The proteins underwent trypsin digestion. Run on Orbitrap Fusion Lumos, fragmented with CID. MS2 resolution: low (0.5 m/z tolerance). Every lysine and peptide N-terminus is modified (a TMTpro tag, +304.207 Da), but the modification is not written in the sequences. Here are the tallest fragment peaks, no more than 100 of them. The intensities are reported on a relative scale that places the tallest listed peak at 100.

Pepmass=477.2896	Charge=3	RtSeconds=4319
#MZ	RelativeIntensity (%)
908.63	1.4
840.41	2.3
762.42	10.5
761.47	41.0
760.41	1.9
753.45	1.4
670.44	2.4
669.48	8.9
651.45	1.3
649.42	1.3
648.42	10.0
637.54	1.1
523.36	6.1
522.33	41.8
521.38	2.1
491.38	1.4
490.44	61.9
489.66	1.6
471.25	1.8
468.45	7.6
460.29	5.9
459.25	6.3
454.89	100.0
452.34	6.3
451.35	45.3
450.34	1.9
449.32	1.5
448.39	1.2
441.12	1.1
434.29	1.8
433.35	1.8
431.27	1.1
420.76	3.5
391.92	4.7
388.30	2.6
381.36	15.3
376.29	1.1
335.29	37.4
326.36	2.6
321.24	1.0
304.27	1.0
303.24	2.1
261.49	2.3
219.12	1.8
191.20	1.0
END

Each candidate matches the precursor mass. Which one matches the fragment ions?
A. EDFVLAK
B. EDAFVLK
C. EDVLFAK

Answer: C
A count of matched b and y ions gives 6 for A, 3 for B and 11 for C.

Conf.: firm
Ions assigned: 451.35 is y1, 522.33 is y2, 669.48 is y3, 335.29 is y3^2+, 391.92 is y4^2+, 648.42 is b3, 761.47 is b4, 381.36 is b4^2+, 454.89 is b5^2+, 490.44 is b6^2+, 521.38 is a2, 452.34 is y1 13C, 523.36 is y2 13C, 649.42 is b3 13C, 670.44 is y3 13C, 762.42 is b4 13C